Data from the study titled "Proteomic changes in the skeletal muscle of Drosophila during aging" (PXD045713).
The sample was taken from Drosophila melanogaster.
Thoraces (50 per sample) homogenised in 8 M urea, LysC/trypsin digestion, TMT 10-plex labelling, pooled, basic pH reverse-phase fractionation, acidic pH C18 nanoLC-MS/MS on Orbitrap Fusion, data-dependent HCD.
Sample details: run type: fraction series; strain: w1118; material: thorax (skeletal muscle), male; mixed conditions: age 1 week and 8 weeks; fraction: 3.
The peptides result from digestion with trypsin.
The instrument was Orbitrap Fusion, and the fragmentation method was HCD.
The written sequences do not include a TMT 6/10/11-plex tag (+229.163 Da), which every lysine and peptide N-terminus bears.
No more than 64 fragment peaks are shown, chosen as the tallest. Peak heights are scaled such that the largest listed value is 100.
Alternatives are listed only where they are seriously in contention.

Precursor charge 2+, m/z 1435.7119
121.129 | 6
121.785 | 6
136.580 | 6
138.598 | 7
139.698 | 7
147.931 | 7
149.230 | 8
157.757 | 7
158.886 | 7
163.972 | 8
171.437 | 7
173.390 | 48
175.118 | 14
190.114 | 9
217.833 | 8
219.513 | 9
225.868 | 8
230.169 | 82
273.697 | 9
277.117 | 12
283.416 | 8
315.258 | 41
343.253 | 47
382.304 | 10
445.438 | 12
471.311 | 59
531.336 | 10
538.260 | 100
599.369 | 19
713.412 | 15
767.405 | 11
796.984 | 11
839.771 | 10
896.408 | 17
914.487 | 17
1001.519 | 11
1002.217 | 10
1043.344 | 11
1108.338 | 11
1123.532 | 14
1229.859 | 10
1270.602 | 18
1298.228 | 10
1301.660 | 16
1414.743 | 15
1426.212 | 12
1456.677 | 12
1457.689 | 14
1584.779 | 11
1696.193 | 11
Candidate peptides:
* LQQNSNSGSGVLWFNIGSVDSFER, probability 99%
Modifications: only the fixed ones | Explained intensity: 62% | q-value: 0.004 | Neutral mass: 2869.409 Da | Residues whose order the peaks leave open: S5-N6, G8-V11, N15-I16, G17-D20, S21-E23
Fragment annotation:
121.129 | 6 [none]
121.785 | 6 [none]
136.580 | 6 [none]
138.598 | 7 [none]
139.698 | 7 [none]
147.931 | 7 [none]
149.230 | 8 [none]
157.757 | 7 [none]
158.886 | 7 [none]
163.972 | 8 [none]
171.437 | 7 [none]
173.390 | 48 [none]
175.118 | 14 [y1]
190.114 | 9 [none]
217.833 | 8 [none]
219.513 | 9 [none]
225.868 | 8 [none]
230.169 | 82 [intact tag]
273.697 | 9 [none]
277.117 | 12 [FE internal]
283.416 | 8 [none]
315.258 | 41 [a1]
343.253 | 47 [b1]
382.304 | 10 [none]
445.438 | 12 [none]
471.311 | 59 [b2]
531.336 | 10 [none]
538.260 | 100 [y4]
599.369 | 19 [b3]
713.412 | 15 [b4]
767.405 | 11 [none]
796.984 | 11 [none]
839.771 | 10 [none]
896.408 | 17 [y8]
914.487 | 17 [b6]
1001.519 | 11 [b7]
1002.217 | 10 [none]
1043.344 | 11 [none]
1108.338 | 11 [none]
1123.532 | 14 [y10]
1229.859 | 10 [none]
1270.602 | 18 [y11]
1298.228 | 10 [none]
1301.660 | 16 [b11]
1414.743 | 15 [b12]
1426.212 | 12 [none]
1456.677 | 12 [y12]
1457.689 | 14 [y12 iso1]
1584.779 | 11 [none]
1696.193 | 11 [none]